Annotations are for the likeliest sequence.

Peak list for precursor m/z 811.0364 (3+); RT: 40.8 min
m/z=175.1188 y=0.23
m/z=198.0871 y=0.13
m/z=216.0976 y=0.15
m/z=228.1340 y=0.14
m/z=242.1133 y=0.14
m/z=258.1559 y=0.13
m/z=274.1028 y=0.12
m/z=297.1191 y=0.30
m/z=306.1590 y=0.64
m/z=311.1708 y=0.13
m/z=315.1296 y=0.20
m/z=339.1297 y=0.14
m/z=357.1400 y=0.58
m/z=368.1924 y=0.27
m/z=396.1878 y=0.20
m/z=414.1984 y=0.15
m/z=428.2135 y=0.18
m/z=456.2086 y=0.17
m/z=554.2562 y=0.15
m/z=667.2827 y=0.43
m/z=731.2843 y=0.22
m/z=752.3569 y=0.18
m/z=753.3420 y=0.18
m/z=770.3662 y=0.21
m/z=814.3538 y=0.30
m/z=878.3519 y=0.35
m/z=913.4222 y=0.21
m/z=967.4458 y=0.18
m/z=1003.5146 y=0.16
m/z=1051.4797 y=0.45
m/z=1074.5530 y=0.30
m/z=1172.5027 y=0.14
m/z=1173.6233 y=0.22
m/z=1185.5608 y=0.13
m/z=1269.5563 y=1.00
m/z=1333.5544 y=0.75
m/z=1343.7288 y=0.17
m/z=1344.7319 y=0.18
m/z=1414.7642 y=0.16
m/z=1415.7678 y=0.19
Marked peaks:
mz,ion
175.12,y1+
198.09,int NT-H2O
216.10,int NT
228.13,int NI
242.11,int PGS
297.12,b3-H2O+
306.16,y2+
315.13,b3+
357.14,y5-H2O++
396.19,b4-H2O+
414.20,b4+
456.21,int PGSDV
667.28,y11++
731.28,y5+
752.36,b7-H2O+
753.34,b7-NH3+
770.37,b7+
814.35,y6-CH4SO+
878.35,y6+
913.42,y7-CH4SO+
967.45,b9-H2O+
1172.50,y10-CH4SO+
1269.56,y11-CH4SO+
1333.55,y11+
Hits: {"EANVENINTIPGSDVFYM(+15.99)DMR": "fairly high"}
Mods: oxidation on M18 | Molecular formula: C103H159N27O37S2 | Theoretical neutral mass: 2430.0832 Da | Cleavages seen: 8 of 20 | Protein: Succinyl-diaminopimelate desuccinylase (COPRO5265_0246, B5Y767) | Protein positions: 263-283 | Protein's organism: Coprothermobacter proteolyticus | Neutral mass: 2430.087 Da | Order not fixed by the main ion series: E1-N3, E5-I7, N8-I10, P11-V15, Y17-D19

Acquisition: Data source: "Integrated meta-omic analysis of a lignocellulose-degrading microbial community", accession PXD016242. A cellulose-degrading, methane-producing microbial consortium (SEM1b) enriched from a biogas reactor was grown on spruce cellulose and sampled over its life cycle at eight time points in triplicate flasks. Metaproteomics, with metatranscriptomics and metabolomics, was used to estimate absolute protein and RNA levels and protein-to-RNA ratios per population over time. Conditions of this sample: organism: SEM1b microbial consortium (Ruminiclostridium thermocellum, Coprothermobacter proteolyticus, Methanothermobacter thermautotrophicus and others); material: cells from culture; medium: spruce cellulose medium; time: 13 h. Protease: trypsin. The spectra come from Q Exactive, and fragmentation was by HCD.